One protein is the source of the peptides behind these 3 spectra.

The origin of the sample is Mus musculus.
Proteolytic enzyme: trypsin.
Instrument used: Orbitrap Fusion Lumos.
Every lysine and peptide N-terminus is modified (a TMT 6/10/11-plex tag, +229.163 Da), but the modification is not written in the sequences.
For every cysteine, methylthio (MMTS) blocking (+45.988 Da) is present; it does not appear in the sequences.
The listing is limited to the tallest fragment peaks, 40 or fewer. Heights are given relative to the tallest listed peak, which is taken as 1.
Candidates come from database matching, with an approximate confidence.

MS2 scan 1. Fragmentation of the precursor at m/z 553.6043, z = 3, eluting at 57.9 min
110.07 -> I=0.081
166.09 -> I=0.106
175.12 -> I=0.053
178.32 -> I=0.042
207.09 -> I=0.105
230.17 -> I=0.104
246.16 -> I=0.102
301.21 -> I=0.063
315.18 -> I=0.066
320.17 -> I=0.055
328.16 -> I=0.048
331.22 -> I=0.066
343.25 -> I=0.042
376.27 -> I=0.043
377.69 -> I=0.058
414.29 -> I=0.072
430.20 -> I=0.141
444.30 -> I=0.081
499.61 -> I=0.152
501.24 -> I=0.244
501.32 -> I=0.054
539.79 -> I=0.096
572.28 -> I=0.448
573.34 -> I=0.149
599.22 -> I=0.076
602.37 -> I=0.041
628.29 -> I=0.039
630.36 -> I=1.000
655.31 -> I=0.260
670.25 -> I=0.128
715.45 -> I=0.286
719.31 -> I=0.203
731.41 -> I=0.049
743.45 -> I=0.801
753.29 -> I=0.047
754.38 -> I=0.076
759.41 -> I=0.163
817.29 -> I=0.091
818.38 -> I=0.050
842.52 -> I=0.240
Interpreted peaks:
m/z 175.12: y1
m/z 246.16: y2
m/z 599.22: y5
m/z 670.25: y6
m/z 817.29: y7
m/z 331.22: b1
m/z 444.30: b2
m/z 573.34: b3
m/z 630.36: b4
m/z 743.45: b5
m/z 842.52: b6
m/z 315.18: y3-H3PO4
m/z 430.20: y4-H3PO4
m/z 501.24: y5-H3PO4
m/z 572.28: y6-H3PO4
m/z 719.31: y7-H3PO4
m/z 753.29: y7-CH4SO
m/z 818.38: y8-H3PO4
m/z 602.37: a4
m/z 715.45: a5
m/z 230.17: cleaved tag
Rank 1: TIEGIVM[Oxidation]AADS[Phospho]AR 99%

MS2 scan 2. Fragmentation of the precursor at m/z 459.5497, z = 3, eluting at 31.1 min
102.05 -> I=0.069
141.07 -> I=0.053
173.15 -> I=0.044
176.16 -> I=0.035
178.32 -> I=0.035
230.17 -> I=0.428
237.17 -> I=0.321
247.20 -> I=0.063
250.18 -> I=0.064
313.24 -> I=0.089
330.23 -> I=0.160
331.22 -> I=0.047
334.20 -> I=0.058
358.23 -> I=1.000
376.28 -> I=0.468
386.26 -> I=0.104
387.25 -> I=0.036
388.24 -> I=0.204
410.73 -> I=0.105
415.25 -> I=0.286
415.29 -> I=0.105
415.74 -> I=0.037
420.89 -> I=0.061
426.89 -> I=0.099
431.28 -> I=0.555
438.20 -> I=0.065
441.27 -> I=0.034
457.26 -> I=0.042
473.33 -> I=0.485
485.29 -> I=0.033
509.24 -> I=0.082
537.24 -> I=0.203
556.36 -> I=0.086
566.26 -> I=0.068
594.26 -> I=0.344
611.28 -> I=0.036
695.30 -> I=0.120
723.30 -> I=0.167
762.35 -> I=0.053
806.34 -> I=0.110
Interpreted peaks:
m/z 376.28: y1
m/z 473.33: y2
m/z 237.17: y2^2
m/z 331.22: b1
m/z 388.24: b2
m/z 537.24: b3
m/z 594.26: b4
m/z 723.30: b5
m/z 556.36: y3-H3PO4
m/z 806.34: b6-H3PO4
m/z 509.24: a3
m/z 566.26: a4
m/z 695.30: a5
m/z 426.89: precursor-H3PO4^3
m/z 102.05: immonium E
m/z 230.17: cleaved tag
Rank 1: TGCGET[Phospho]PK 99%

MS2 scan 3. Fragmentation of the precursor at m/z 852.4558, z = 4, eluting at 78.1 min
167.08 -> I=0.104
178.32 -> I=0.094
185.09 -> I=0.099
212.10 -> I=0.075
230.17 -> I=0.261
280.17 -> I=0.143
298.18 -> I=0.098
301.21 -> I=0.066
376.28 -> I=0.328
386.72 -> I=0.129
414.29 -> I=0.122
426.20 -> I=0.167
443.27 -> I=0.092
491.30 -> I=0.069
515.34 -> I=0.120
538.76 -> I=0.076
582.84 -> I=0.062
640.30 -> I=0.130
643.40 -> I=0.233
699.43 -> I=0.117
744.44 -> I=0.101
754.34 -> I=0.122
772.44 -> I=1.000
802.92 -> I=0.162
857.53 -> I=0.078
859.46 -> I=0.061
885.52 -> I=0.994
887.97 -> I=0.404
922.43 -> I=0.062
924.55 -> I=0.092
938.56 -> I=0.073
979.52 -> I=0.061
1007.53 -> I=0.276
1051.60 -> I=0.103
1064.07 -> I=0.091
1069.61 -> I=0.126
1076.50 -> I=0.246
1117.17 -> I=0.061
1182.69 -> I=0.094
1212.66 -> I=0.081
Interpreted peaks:
m/z 376.28: y1
m/z 491.30: y2
m/z 640.30: y3
m/z 754.34: y4
m/z 426.20: y5^2
m/z 922.43: y6
m/z 1076.50: y8
m/z 538.76: y8^2
m/z 802.92: y11^2
m/z 859.46: y12^2
m/z 887.97: y13^2
m/z 301.21: b1
m/z 414.29: b2
m/z 515.34: b3
m/z 643.40: b4
m/z 772.44: b5
m/z 885.52: b6
m/z 1069.61: b8
m/z 1182.69: b9
m/z 1007.53: y16-H3PO4^2
m/z 1064.07: y17-H3PO4^2
m/z 1212.66: y20-H3PO4^2
m/z 1051.60: b8-H2O
m/z 1117.17: b18-H3PO4^2
m/z 744.44: a5
m/z 857.53: a6
m/z 167.08: internal-PS-H2O
m/z 185.09: internal-PS
m/z 212.10: internal-NP
m/z 280.17: internal-LPS-H2O
m/z 298.18: internal-LPS
m/z 230.17: cleaved tag
Rank 1: AITQELPSLLGS[Phospho]IGLGKNPGAPNCDK 99%

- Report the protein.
  Sarcalumenin (Srl, Q7TQ48).

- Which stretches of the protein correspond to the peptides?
  TIEGIVMAADSAR (144-156), AITQELPSLLGSIGLGKNPGAPNCDK (433-458), TGCGETPK (459-466).

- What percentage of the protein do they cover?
  47 of 472 residues covered (10%).